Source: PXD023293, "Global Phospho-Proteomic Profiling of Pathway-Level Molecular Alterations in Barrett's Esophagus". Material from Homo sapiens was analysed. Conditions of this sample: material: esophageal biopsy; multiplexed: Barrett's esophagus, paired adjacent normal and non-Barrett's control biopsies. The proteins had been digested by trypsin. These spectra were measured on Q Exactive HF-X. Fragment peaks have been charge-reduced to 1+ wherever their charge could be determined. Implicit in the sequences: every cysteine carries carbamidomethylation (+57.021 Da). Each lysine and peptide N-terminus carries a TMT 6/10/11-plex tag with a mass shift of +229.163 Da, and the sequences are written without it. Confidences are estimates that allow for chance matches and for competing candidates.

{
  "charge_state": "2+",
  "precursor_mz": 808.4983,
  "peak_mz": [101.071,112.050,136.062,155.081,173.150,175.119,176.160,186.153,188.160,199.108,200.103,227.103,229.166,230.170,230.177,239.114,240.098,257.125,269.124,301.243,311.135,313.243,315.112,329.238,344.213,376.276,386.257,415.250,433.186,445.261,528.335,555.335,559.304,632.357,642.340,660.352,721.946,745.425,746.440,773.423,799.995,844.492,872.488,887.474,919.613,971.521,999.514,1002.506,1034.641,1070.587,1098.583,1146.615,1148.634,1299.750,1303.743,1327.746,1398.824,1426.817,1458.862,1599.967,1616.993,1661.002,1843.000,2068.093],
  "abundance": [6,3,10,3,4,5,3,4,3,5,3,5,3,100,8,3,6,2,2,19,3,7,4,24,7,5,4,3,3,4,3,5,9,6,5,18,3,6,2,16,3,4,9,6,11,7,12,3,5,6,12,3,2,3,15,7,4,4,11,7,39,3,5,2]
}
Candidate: NALLSLAKGDR
Assignment confidence: fairly high
Modified residues: only the fixed ones
Formula: C65[13C]8H128N18[15N]2O20
Mass error: -0.1 ppm
Explained intensity: 23%
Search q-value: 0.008
Protein: Annexin A1 (ANXA1, P04083)
Taxon: Homo sapiens
Residues the ladder does not order: L4-D10
Peak assignments: 175.12: y1 | 344.21: b1 | 415.25: b2 | 528.34: b3 | 800.00: parent-NH3++ | 230.17: cleaved tag